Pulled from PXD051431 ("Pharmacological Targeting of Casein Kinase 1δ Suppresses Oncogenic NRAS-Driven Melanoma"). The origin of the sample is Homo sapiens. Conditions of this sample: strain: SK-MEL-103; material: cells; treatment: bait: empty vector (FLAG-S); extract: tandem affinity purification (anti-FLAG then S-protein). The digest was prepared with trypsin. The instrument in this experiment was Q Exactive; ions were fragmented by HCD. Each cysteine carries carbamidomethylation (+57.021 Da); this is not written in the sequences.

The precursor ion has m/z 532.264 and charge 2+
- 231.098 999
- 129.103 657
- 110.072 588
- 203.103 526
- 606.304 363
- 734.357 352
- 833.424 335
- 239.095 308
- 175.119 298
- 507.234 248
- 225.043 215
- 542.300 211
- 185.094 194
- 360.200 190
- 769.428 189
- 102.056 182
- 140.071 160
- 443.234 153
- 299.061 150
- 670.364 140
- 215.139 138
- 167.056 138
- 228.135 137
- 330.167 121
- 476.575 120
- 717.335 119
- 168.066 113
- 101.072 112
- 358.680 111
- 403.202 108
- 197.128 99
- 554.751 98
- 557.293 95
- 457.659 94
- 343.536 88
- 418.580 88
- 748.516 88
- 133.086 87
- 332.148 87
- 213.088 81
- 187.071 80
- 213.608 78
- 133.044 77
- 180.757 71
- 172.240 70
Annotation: 231.098 (b2) | 203.103 (a2) | 606.304 (y6) | 734.357 (y7) | 833.424 (y8) | 175.119 (y1) | 507.234 (y5) | 360.200 (y4) | 769.428 (y8-CH4SO) | 102.056 (immonium E) | 443.234 (y5-CH4SO) | 670.364 (y7-CH4SO) | 228.135 (int VQ) | 330.167 (b3) | 717.335 (y7-NH3) | 101.072 (immonium Q) | 557.293 (b5) | 213.088 (b2-H2O)
Match: TEVQVM[Oxidation]GGAR - 99%
Elemental formula: C42H74N14O16S
Monoisotopic mass: 1062.5128 Da
Share of listed intensity explained: 52%
Protein: G-protein coupled receptor-associated sorting protein 2 (GPRASP2, Q96D09)
Location: 76-85
Stretches of unproven order: T1-E2, G7-A9